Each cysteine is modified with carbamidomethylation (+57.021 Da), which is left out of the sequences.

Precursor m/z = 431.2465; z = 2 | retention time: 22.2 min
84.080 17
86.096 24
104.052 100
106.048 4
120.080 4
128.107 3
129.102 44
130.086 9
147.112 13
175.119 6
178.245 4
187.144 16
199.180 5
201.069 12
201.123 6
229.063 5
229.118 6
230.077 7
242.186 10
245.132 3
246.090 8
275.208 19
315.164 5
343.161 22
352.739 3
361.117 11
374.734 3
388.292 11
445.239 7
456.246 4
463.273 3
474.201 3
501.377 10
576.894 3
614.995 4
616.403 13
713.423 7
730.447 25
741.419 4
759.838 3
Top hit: MNDILKK - very strong
Modified residues: none
Chemical formula: C37H68N10O11S
Calculated mass: 860.4790 Da
Explained intensity: 80%
Protein match: 4-hydroxy-tetrahydrodipicolinate synthase (dapA, A0A2M8M7C7)
Location: 285-291
Species: Prevotella intermedia
Observed mass: 860.478 Da
Order taken from the database: none
Ions assigned:
104.052: imm. M
129.102: y1-H2O
730.447: y6
86.096: imm. L/I
343.161: int NDI
275.208: y2
84.080: imm. K-NH3
147.112: y1
616.403: y5
388.292: y3
361.117: b3
501.377: y4
242.186: int LK
130.086: y1-NH3
246.090: b2
713.423: y6-NH3
230.077: int ND
229.118: int DI
201.123: int DI-CO
229.063: b2-NH3
456.246: int NDIL
474.201: b4

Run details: The sample analysed here came from Prevotella intermedia ATCC 25611 = DSM 20706. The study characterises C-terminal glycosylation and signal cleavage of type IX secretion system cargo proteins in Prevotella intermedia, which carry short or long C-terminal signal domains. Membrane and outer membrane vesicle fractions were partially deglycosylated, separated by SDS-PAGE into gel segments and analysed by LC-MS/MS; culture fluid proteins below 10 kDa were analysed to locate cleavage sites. Sample details: strain: ATCC 25611; medium: brain-heart infusion and tryptic soy broth with hemin, vitamin K and cysteine; time: 24 h growth. The protein sample was treated with trypsin for digestion. Instrument of acquisition: Orbitrap Fusion Lumos.